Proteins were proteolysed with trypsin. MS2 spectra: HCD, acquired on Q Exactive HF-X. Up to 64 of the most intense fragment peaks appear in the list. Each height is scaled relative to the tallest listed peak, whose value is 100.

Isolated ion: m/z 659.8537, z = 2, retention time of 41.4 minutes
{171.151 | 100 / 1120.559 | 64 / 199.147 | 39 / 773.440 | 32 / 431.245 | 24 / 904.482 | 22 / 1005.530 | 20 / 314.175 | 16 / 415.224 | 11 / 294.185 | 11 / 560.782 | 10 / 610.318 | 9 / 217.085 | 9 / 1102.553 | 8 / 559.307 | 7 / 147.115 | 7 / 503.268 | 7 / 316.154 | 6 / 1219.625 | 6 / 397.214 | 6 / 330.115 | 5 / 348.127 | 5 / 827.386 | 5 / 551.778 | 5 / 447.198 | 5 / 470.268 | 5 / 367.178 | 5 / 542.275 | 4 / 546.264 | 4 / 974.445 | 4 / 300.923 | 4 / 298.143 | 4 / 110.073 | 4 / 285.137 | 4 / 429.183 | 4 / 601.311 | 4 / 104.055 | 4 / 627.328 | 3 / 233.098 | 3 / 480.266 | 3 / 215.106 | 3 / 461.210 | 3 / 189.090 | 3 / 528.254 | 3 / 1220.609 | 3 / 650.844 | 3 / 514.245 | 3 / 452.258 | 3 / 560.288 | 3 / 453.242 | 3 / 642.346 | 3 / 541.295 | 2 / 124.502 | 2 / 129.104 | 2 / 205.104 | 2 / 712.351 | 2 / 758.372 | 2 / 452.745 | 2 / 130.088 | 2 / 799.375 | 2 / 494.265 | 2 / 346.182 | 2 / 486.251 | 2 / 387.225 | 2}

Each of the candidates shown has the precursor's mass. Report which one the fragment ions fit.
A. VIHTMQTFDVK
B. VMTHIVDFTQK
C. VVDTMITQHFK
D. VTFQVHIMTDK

Which one? C, VVDTMITQHFK.

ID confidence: 0.99
Fragment assignments:
* 104.055 = immonium M
* 110.073 = immonium H
* 129.104 = y1-H2O
* 130.088 = y1-NH3
* 147.115 = y1
* 171.151 = a2
* 189.090 = int(DT-CO)
* 199.147 = b2
* 205.104 = int(TM-CO)
* 215.106 = int(VD)
* 217.085 = int(DT)
* 233.098 = int(TM)
* 285.137 = int(HF)
* 294.185 = y2
* 298.143 = int(VDT-H2O)
* 314.175 = b3
* 316.154 = int(VDT)
* 330.115 = int(DTM-H2O)
* 346.182 = int(TMI)
* 348.127 = int(DTM)
* 367.178 = int(TQH)
* 387.225 = y6++
* 397.214 = b4-H2O
* 415.224 = b4
* 431.245 = y3
* 447.198 = int(VDTM)
* 452.745 = y7++
* 461.210 = int(DTMI)
* 480.266 = int(ITQH)
* 494.265 = y8-H2O++
* 503.268 = y8++
* 514.245 = int(TQHF)
* 528.254 = b5-H2O
* 541.295 = y4-H2O
* 542.275 = y4-NH3
* 546.264 = b5
* 551.778 = y9-H2O++
* 559.307 = y4
* 560.782 = y9++
* 601.311 = y10-H2O++
* 610.318 = y10++
* 642.346 = y5-H2O
* 650.844 = p-H2O++
* 773.440 = y6
* 904.482 = y7
* 1005.530 = y8
* 1102.553 = y9-H2O
* 1120.559 = y9
* 1219.625 = y10